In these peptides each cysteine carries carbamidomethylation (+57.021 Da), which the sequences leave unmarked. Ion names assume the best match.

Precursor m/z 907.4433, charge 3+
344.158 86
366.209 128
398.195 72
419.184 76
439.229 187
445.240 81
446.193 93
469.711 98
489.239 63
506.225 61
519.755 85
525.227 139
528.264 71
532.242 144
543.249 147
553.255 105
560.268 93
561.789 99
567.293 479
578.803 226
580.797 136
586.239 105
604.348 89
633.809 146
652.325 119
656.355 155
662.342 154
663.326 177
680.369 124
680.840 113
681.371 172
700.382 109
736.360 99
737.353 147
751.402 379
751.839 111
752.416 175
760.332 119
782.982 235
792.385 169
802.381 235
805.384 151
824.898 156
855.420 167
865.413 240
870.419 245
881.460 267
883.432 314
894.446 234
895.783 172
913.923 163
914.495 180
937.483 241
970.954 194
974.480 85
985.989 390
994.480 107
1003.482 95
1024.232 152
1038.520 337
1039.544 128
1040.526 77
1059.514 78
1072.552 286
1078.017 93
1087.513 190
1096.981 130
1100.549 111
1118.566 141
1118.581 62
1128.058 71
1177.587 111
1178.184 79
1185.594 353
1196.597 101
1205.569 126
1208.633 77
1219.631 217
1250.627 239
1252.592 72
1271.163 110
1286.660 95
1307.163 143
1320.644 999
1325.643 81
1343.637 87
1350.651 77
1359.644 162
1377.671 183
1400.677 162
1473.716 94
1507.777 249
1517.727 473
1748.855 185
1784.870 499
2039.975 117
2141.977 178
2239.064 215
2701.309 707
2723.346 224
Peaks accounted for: 439.229 y_3, 519.755 y_9^2+, 567.293 y_4, 652.325 b_10-17^2+, 663.326 y_12-18^2+, 680.369 y_5, 736.360 y_14^2+, 751.402 y_6, 883.432 b_15-18^2+, 914.495 b_7-18, 937.483 y_8, 1038.520 y_9, 1100.549 b_8-18, 1118.566 b_8, 1185.594 y_10, 1320.644 b_10, 1325.643 y_12-18, 1343.637 y_12, 1359.644 b_11-18, 1377.671 b_11, 1400.677 y_13, 1517.727 b_13-18
Plausible peptides:
1. EAIK[+162.0528]SLQWMAGGTFTGEALQYTR	less likely, 25%

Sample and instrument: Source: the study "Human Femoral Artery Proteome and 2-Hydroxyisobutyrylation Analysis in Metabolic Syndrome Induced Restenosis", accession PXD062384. This sample is of Homo sapiens origin. The protease here was trypsin. The instrument used was timsTOF Pro. Fragment m/z values are singly charged equivalents where a charge could be assigned, and as recorded otherwise.